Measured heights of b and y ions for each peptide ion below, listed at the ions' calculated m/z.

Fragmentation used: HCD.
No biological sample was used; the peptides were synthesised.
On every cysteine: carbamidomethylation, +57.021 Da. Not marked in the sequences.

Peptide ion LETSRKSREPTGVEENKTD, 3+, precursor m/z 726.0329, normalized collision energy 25
235.092 423 y2
363.187 126 y3
477.230 136 y4
544.296 140 b9(2+)
606.273 61 y5
721.392 143 b13(2+)
785.913 283 b14(2+)
850.434 513 b15(2+)
907.456 814 b16(2+)
971.503 999 b17(2+)

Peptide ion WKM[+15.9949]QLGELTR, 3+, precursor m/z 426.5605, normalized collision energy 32
158.094 47 b2(2+)
175.119 162 y1
195.129 11 y3(2+)
231.612 17 b3(2+)
276.167 163 y2
288.161 9 y5(2+)
295.641 11 b4(2+)
315.182 32 b2
389.251 354 y3
462.217 59 b3
482.250 23 y8(2+)
518.293 210 y4
546.298 68 y9(2+)
575.315 999 y5
590.276 49 b4
688.399 104 y6
816.457 73 y7
963.493 16 y8

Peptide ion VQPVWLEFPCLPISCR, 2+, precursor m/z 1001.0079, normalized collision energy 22
228.134 138 b2
422.182 25 y3
424.255 80 b4
610.335 91 b5
632.318 181 y5
723.419 85 b6
852.461 111 b7
887.444 999 y14(2+)
999.530 228 b8
1002.486 495 y8
1149.554 162 y9
1278.597 129 y10
1391.681 104 y11
1577.760 42 y12

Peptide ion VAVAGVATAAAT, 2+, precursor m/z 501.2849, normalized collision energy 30
120.066 999 y1
171.113 980 b2
191.103 466 y2
262.140 22 y3
270.181 492 b3
333.177 20 y4
341.218 132 b4
398.240 322 b5
434.225 26 y5
497.308 150 b6
505.262 26 y6
568.345 98 b7
669.393 287 b8
740.430 161 b9
811.467 157 b10
831.457 14 y10